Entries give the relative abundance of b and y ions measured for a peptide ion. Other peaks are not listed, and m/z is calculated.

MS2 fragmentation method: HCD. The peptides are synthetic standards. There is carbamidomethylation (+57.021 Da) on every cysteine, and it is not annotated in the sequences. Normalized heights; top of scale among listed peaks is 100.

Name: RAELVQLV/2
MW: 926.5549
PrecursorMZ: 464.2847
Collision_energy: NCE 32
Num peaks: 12
118.086 18 y1
231.170 18 y2
235.640 1 b4 2+
285.174 7 b5 2+
349.203 1 b6 2+
357.188 8 b3
359.229 1 y3
405.745 1 b7 2+
470.272 51 b4
569.341 70 b5
697.399 100 b6
810.483 14 b7

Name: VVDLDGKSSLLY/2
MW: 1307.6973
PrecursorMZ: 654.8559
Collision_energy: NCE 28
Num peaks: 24
182.081 49 y1
199.144 67 b2
295.165 38 y2
314.171 67 b3
408.249 1 y3
427.255 6 b4
451.235 2 b9 2+
498.274 1 y9 2+
507.777 4 b10 2+
542.282 11 b5
564.319 2 b11 2+
582.313 1 y5
599.304 2 b6
605.322 2 y11 2+
710.408 4 y6
727.398 4 b7
767.430 26 y7
882.457 46 y8
901.463 15 b9
995.541 22 y9
1014.547 52 b10
1110.568 100 y10
1127.631 17 b11
1209.636 7 y11

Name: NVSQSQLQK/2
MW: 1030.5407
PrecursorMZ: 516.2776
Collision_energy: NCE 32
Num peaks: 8
147.113 14 y1
214.119 28 b2
275.171 10 y2
301.151 11 b3
388.255 7 y3
603.346 25 y5
731.405 16 y6
818.437 100 y7

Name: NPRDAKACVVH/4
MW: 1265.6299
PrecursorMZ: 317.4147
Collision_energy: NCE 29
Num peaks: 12
156.077 100 y1
255.145 44 y2
257.626 3 y4 2+
293.144 3 y5 2+
352.519 5 y9 3+
354.214 11 y3
357.192 13 y6 2+
384.870 27 y10 3+
392.710 9 y7 2+
450.224 5 y8 2+
514.244 12 y4
585.281 16 y5

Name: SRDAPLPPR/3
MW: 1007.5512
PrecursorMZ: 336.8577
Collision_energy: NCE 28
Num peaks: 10
175.119 56 y1
185.116 7 y3 2+
215.606 3 b4 2+
264.132 29 b5 2+
272.172 19 y2
359.167 11 b3
369.224 85 y3
430.204 100 b4
527.257 6 b5
640.341 9 b6

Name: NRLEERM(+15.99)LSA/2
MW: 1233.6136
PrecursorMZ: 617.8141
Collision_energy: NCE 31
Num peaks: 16
177.087 50 y2
271.151 33 b2
290.171 5 y3
384.235 8 b3
399.714 52 b6 2+
473.232 19 b7 2+
513.278 100 b4
529.774 11 b8 2+
573.290 20 b9 2+
593.308 23 y5
642.321 44 b5
722.350 40 y6
798.422 8 b6
851.393 20 y7
964.477 30 y8
1058.541 8 b8

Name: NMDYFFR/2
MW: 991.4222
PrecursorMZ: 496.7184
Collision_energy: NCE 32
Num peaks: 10
175.119 15 y1
246.091 12 b2
316.663 1 y4 2+
322.187 19 y2
361.118 5 b3
439.697 1 y6 2+
469.256 25 y3
632.319 73 y4
747.346 100 y5
878.387 9 y6

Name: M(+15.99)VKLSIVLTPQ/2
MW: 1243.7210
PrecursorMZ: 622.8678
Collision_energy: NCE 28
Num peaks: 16
147.076 9 y1
244.129 100 y2
247.111 1 b2
345.177 8 y3
375.206 1 b3
394.241 1 b7 2+
458.261 1 y4
488.290 2 b4
501.307 2 b9 2+
557.329 1 y5
670.413 2 y6
688.406 5 b6
787.475 7 b7
870.529 1 y8
900.559 5 b8
1001.606 15 b9